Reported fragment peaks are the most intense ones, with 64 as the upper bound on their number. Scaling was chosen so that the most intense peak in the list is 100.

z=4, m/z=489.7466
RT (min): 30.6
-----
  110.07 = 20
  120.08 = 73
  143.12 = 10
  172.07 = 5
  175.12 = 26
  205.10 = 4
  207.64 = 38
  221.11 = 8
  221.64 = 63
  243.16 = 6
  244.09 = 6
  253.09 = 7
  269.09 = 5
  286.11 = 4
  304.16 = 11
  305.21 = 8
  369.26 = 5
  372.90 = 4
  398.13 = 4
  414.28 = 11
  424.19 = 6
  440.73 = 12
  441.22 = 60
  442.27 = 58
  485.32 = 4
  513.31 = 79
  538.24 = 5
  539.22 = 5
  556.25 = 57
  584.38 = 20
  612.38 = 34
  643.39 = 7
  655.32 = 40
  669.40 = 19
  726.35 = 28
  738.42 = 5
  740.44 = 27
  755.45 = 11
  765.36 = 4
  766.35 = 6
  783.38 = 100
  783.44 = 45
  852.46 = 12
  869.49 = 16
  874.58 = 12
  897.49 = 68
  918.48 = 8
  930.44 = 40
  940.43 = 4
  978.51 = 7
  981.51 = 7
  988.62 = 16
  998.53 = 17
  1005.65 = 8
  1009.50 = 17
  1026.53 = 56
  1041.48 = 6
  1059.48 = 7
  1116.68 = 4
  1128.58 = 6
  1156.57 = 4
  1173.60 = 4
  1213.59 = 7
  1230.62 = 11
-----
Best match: (tmtpro)-HAVGNNEFGAVDHER
ID confidence: 99%
Chemical formula: C77[13C]7H127N25[15N]2O27
Theoretical neutral mass: 1954.9570 Da
Precursor mass error: +0.1 ppm
Share of listed intensity explained: 85%
Protein: [Pyruvate dehydrogenase [acetyl-transferring]]-phosphatase 1, mitochondrial (Pdp1, O88483)
Position in protein: 485-499
Neutral mass: 1954.957 Da
Residues the ladder does not order: none
Fragment annotation: 175.12: y1 | 304.16: y2 | 441.22: y3 | 221.11: y3++ | 556.25: y4 | 655.32: y5 | 726.35: y6 | 783.38: y7 | 930.44: y8 | 1059.48: y9 | 442.27: b1 | 221.64: b1++ | 513.31: b2 | 612.38: b3 | 669.40: b4 | 783.44: b5 | 897.49: b6 | 1026.53: b7 | 1173.60: b8 | 1230.62: b9 | 424.19: y3-NH3 | 538.24: y4-H2O | 539.22: y4-NH3 | 765.36: y7-H2O | 766.35: y7-NH3 | 1041.48: y9-H2O | 440.73: b6-NH3++ | 1009.50: b7-NH3 | 1156.57: b8-NH3 | 1213.59: b9-NH3 | 414.28: a1 | 485.32: a2 | 584.38: a3 | 755.45: a5 | 869.49: a6 | 998.53: a7 | 172.07: internal GN | 205.10: internal FG | 244.09: internal NE | 253.09: internal DH | 286.11: internal GNN | 110.07: imm(H) | 120.08: imm(F) | 305.21: tag ion

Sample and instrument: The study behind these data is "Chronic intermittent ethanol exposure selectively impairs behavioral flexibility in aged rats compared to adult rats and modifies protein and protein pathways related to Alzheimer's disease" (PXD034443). Source species: Rattus norvegicus. Recorded for this sample: material: hippocampus; time: young adult (8 weeks old at start); tmt mix: ethanol gavage and water gavage rats; fraction: 12. Digestion of the proteins employed trypsin. Instrument of acquisition: Q Exactive HF.